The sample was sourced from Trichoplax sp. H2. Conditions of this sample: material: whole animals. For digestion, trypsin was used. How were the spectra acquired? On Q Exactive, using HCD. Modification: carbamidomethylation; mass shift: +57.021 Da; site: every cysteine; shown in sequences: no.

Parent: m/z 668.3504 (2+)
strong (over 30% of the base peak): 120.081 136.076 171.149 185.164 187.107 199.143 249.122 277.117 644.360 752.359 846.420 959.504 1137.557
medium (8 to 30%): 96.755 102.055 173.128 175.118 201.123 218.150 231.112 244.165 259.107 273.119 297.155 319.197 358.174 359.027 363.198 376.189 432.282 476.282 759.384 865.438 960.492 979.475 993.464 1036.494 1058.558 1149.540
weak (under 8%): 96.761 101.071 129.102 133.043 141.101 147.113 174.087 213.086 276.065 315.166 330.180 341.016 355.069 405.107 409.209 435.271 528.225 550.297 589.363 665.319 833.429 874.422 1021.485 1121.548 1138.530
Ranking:
#1 VVTGNLSDDFLR (99%)
Modified residues: none; Formula: C58H94N16O20; Precursor error: +2.4 ppm; Cleavages seen: 9 of 11; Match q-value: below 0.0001; Source protein: Toll-interacting protein (TRIADDRAFT_61808, B3SC10); Position in protein: 21-32; Precursor neutral mass: 1334.686 Da; Stretches of unproven order: F10-L11
Fragment matches: 120.081 = F immonium, 171.149 = a2, 175.118 = y1, 199.143 = b2, 273.119 = internal TGN, 297.155 = internal NLS-H2O, 315.166 = internal NLS, 435.271 = y3, 550.297 = y4, 665.319 = y5, 752.359 = y6, 865.438 = y7, 979.475 = y8, 1036.494 = y9, 1137.557 = y10
Likely also present: EFVISDPDITAK (2+, m/z 667.85): 147.113 = y1, 218.150 = y2, 277.117 = b2, 319.197 = y3, 432.282 = y4, 644.360 = y6, 759.384 = y7, 846.420 = y8, 959.504 = y9